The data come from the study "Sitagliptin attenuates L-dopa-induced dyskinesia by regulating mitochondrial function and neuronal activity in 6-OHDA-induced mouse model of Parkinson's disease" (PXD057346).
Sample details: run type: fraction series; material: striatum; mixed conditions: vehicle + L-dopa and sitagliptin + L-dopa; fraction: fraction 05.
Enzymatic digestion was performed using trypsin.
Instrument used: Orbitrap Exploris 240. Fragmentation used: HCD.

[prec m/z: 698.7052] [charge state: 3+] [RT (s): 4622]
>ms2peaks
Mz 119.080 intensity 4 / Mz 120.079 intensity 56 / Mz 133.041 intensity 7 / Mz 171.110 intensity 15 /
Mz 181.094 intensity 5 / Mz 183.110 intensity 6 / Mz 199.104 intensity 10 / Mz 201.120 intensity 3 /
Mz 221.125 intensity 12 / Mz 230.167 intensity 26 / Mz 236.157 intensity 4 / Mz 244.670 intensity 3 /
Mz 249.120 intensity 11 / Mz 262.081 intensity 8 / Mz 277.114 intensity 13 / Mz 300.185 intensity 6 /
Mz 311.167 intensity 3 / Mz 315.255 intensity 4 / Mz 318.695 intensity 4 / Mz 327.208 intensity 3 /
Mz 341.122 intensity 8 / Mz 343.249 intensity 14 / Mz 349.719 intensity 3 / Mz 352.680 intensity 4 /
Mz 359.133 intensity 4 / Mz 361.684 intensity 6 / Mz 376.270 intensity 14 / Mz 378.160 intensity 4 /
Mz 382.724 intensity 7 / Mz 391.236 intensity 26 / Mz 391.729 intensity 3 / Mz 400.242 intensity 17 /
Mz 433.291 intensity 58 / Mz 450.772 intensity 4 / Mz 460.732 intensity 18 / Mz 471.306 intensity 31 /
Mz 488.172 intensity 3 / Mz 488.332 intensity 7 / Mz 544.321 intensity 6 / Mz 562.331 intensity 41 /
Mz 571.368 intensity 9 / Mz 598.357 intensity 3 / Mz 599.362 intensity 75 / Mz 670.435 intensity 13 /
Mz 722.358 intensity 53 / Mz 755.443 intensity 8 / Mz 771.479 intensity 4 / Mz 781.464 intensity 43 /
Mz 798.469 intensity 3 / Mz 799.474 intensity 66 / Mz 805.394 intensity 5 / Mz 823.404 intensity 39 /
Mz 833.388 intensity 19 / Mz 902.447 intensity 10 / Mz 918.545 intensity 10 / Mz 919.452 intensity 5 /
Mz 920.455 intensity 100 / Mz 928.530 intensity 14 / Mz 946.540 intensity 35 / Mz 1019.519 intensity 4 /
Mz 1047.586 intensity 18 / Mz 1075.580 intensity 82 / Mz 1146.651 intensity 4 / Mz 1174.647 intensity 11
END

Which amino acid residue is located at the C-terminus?
Residue: lysine (K).

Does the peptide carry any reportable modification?
Yes. To be listed: a TMT 6/10/11-plex tag on the N-terminus, carbamidomethylation on C11 and a TMT 6/10/11-plex tag on K14.

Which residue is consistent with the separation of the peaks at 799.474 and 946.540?
Observed difference: 147.066. Matching residue: phenylalanine (F). Residue mass: 147.068.

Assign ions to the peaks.
376.270 = y1 +K[+229.1629] | 433.291 = y2 +G | 562.331 = y3 +E | 722.358 = y4 +C[+57.0215] | 361.684 = y4++ | 823.404 = y5 +T | 920.455 = y6 +P | 460.732 = y6++ | 1019.519 = y7 +V | 343.249 = b1 +[+229.1629]-L | 471.306 = b2 +Q | 599.362 = b3 +Q | 799.474 = b5 +VT | 946.540 = b6 +F | 1075.580 = b7 +E | 1174.647 = b8 +V | 544.321 = y3-H2O | 352.680 = y4-H2O++ | 805.394 = y5-H2O | 902.447 = y6-H2O | 781.464 = b5-H2O | 928.530 = b6-H2O | 315.255 = a1 | 571.368 = a3 | 771.479 = a5 | 918.545 = a6 | 1047.586 = a7 | 1146.651 = a8 | 171.110 = int PT-CO | 181.094 = int PT-H2O | 183.110 = int VT-H2O | 199.104 = int PT | 201.120 = int VT | 221.125 = int TF-CO | 249.120 = int TF | 262.081 = int TC[+57.0215] | 277.114 = int FE | 341.122 = int PTC[+57.0215]-H2O | 359.133 = int PTC[+57.0215] | 378.160 = int TFE | 488.172 = int PTC[+57.0215]E | 120.079 = imm. F | 133.041 = imm. C(cam) | 230.167 = cleaved tag

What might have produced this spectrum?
{"[+229.1629]-LQQVTFEVPTC[+57.0215]EGK[+229.1629]": "secure"}

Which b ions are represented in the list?
b1, b2, b3, b5, b6, b7 and b8.

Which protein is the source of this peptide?
Synaptoporin (Synpr, Q8BGN8), residues 51 to 64.

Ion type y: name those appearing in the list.
y1, y2, y3, y4, y5, y6 and y7.